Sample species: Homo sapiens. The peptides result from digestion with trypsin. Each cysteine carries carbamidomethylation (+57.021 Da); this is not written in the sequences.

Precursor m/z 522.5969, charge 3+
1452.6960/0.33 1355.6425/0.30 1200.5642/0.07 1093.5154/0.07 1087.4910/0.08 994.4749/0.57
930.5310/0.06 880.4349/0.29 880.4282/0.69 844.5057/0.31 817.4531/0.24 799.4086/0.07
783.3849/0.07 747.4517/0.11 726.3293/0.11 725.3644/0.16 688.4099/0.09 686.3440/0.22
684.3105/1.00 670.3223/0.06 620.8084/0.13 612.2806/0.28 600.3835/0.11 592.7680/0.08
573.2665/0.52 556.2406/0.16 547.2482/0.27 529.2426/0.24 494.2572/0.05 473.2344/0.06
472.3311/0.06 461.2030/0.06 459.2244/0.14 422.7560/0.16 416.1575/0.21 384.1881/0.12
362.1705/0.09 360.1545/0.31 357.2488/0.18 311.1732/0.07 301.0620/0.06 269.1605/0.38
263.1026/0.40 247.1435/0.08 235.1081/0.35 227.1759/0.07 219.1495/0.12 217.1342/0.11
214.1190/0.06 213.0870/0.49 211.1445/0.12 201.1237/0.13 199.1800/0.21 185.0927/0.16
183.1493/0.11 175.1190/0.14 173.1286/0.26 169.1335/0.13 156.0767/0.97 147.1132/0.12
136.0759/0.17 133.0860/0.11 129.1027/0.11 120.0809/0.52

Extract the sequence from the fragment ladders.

Precursor (3+) at m/z 522.5969: neutral mass 1564.769 Da.

From a start of water plus a proton (19.018), the y ions read from the C-terminal end:
y1 156.0767: +137.0589 = H
y2 269.1605: +113.0838 = L/I
y3 384.1881: +115.0276 = D
y4 547.2482: +163.0601 = Y
y5 684.3105: +137.0623 = H
y6 783.3849: +99.0744 = V
y7 880.4282: +97.0433 = P
y8 994.4749: +114.0467 = N
y? 1355.6425: +361.1676 = a stretch that the mass alone does not identify
y? 1452.6960: +97.0535 = P
Remainder from the last y ion to MH+: 113.08 = L/I

Starting from a proton (1.007), the b series reads from the N-terminus:
b2 211.1445: +210.1372 = a gap, perhaps L/I + P
b4 473.2344: +262.0899 = a gap, perhaps D + F, or M + M
b6 686.3440: +213.1096 = a gap, perhaps G + R, or N + V

b 473.2344 plus y 994.4749 differs from the neutral mass plus two protons by 99.07 = V

Result: LP<gap 262.0899>VNPVHYDLH, incomplete where a mass is shown. Read L as L or I.

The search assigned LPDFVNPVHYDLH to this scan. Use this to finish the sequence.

262.0899 Da is DF, whose residues add up to 262.095.
Total: 1564.767 Da calculated, 1564.769 Da from the precursor.

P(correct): 0.99
Matched peaks:
- y5, 684.3105
- y1, 156.0767
- y7, 880.4282
- y8, 994.4749
- imm F, 120.0809
- PDFVN internal, 573.2665
- PD internal, 213.0870
- DF internal, 263.1026
- y2, 269.1605
- DF-28 internal, 235.1081
- y12, 1452.6960
- PDF internal, 360.1545
- y11, 1355.6425
- PVHYD internal, 612.2806
- y4, 547.2482
- y4-18, 529.2426
- b6, 686.3440
- HYD internal, 416.1575
- imm Y, 136.0759
- PVHYDL internal, 725.3644
- PD-28 internal, 185.0927
- PDFV internal, 459.2244
- y10^2+, 620.8084
- FV-28 internal, 219.1495
- b2, 211.1445
- y3, 384.1881
- a2, 183.1493
- DFV internal, 362.1705
- FV internal, 247.1435
- VNP internal, 311.1732
- y6, 783.3849
- PDFVNP internal, 670.3223
- VN internal, 214.1190
- b4, 473.2344